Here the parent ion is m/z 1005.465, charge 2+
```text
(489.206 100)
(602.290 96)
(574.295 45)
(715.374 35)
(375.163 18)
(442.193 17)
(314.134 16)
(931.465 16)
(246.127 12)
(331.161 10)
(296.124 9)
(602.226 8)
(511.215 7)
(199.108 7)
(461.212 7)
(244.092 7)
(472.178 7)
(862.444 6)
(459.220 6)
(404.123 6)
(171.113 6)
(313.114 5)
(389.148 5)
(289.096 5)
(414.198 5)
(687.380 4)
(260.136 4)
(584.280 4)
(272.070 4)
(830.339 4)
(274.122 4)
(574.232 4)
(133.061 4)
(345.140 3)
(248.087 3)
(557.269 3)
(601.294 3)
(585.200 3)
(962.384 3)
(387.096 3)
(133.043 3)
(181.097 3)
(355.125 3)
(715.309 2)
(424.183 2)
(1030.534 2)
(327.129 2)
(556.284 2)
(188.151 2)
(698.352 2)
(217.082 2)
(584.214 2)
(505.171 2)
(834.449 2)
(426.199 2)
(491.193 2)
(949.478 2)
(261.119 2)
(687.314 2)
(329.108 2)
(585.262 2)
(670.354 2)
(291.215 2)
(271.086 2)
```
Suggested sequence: [iTRAQ4plex]-DDNIIFSVPTDQC[Carbamidomethyl]IDN
Posterior probability: 99%
PTMs: an iTRAQ 4-plex tag on the N-terminus and carbamidomethylation on C13
Chemical formula: C82[13C]3H132N21[15N]O32S
Theoretical neutral mass: 2008.9170 Da
Explained intensity: 85%
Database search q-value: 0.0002
Protein's organism: Mus musculus
Measured neutral mass: 2008.915 Da
Order taken from the database: P9-I14
Ion assignments:
y(1) +N	133.06
y(2) +D	248.09
y(8)	962.38
b(1) +[iTRAQ4plex]-D	260.14
b(2) +D	375.16
b(3) +N	489.21
b(4) +I	602.29
b(5) +I	715.37
b(6) +F	862.44
b(7) +S	949.48
b(3)-NH3	472.18
b(4)-H2O	584.28
b(4)-NH3	585.26
b(5)-NH3	698.35
b(7)-H2O	931.47
b(8)-H2O	1030.53
a(3)	461.21
a(4)	574.30
a(5)	687.38
a(6)	834.45
int. PT-CO	171.11
int. PT-H2O	181.10
int. PT	199.11
int. TD	217.08
int. DQ	244.09
int. C[Carbamidomethyl]I-CO	246.13
int. C[Carbamidomethyl]I	274.12
int. QC[Carbamidomethyl]	289.10
int. PTD-H2O	296.12
int. PTD	314.13
int. TDQ-H2O	327.13
int. TDQ	345.14
int. C[Carbamidomethyl]ID	389.15
int. DQC[Carbamidomethyl]	404.12
int. PTDQ	442.19
int. TDQC[Carbamidomethyl]	505.17
int. PTDQC[Carbamidomethyl]	602.23
int. PTDQC[Carbamidomethyl]I	715.31
C(cam) immonium	133.04

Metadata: Species of origin: Mus musculus. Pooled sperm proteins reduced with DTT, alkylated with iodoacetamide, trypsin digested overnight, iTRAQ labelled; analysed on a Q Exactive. Experimental condition: material: sperm; itraq mix: Cmtm4 knockout and wild type. Digest: trypsin. Spectrometer: Q Exactive.